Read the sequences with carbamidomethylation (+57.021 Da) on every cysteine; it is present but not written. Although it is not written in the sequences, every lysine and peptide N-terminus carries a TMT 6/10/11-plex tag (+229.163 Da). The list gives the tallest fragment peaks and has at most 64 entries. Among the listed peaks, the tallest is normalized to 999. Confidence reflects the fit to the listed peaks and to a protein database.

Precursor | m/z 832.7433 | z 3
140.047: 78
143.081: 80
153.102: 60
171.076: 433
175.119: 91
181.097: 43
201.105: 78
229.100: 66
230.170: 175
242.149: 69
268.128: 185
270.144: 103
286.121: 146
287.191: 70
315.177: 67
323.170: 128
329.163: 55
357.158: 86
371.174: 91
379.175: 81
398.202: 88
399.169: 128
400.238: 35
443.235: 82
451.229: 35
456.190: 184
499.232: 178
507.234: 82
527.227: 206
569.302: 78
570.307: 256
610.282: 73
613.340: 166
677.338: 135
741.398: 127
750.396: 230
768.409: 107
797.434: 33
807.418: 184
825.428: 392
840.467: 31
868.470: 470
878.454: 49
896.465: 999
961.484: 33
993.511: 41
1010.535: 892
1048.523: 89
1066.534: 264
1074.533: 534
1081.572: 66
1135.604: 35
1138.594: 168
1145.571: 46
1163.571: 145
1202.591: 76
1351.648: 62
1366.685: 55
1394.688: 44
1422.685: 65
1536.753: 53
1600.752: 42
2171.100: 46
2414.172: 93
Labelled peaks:
  896.465 b8
  1010.535 y10-CH4SO
  1074.533 y10
  868.470 a8
  171.076 internal P[+15.9949]G
  825.428 b7
  1066.534 b10
  570.307 b4
  750.396 b6-H2O
  527.227 internal P[+15.9949]GPMGA
  268.128 internal P[+15.9949]GP
  456.190 internal P[+15.9949]GPMG
  807.418 b7-H2O
  230.170 tag ion
  1138.594 y12-CH4SO
  613.340 y6-CH4SO
  286.121 internal GPM
  677.338 y6
  399.169 internal P[+15.9949]GPM
  741.398 y7-CH4SO
  768.409 b6
  270.144 internal P[+15.9949]GV
  175.119 y1
  1048.523 b10-H2O
  398.202 internal P[+15.9949]GVQ
  357.158 internal PMGA
  443.235 y4-CH4SO
  507.234 y4
  379.175 y3
  143.081 internal P[+15.9949]G-CO
  201.105 internal PM-CO
  1202.591 y12
  287.191 b1
  242.149 internal IQ
  315.177 y3-CH4SO
  229.100 internal PM
  1081.572 y11-CH4SO
  1422.685 b14
  1351.648 b13
  1366.685 y14-CH4SO
  1536.753 y16-CH4SO
  878.454 b8-H2O
  1145.571 y11
  1394.688 a14
  1600.752 y16
  400.238 b2
  961.484 y9
  797.434 a7
  840.467 y8-CH4SO
Possible identities: {"GP[+15.9949]P[+15.9949]GPTGAP[+15.9949]GPMGAP[+15.9949]GVQGIQGM[+15.9949]R": "75%", "anything else": "25%"}
Neutral mass: 2495.208 Da

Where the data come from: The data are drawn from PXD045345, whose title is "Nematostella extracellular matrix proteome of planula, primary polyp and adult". The sample under study is from Nematostella vectensis. The sample: material: decellularized mesoglea (extracellular matrix). The digestion used trypsin. Spectrometer: Q Exactive.